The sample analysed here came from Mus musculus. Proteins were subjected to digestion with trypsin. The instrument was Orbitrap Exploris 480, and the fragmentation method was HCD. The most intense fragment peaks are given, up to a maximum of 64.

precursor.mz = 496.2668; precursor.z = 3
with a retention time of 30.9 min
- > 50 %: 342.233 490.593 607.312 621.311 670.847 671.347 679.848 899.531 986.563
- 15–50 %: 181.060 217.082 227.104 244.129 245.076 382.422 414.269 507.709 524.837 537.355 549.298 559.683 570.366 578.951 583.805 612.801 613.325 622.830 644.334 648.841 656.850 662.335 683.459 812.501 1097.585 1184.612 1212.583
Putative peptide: KDEQSSELRPAVK [near certain]
Precursor mass error: -0.1 ppm; Share of listed intensity explained: 72%; Bonds covered: 10 of 12; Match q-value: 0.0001; From protein: Myelin protein P0 (Mpz, A0A5F8MPM4); Protein positions: 279-291; Protein's organism: Mus musculus; Precursor neutral mass: 1485.779 Da
Peaks accounted for: y4 = 414.269, y5 = 570.366, y6 = 683.459, y6^2 = 342.233, y7 = 812.501, y8 = 899.531, y9 = 986.563, y12^2 = 679.848, b2 = 244.129, b11^2 = 621.311, b12^2 = 670.847, y10-17 = 1097.585, y10-17^2 = 549.298, y11-18^2 = 613.325, b2-17 = 227.104, b11-17^2 = 612.801, b12-17^2 = 662.335, parent-17^3 = 490.593, int. SE = 217.082, int. DE = 245.076, b12^2 isotope = 671.347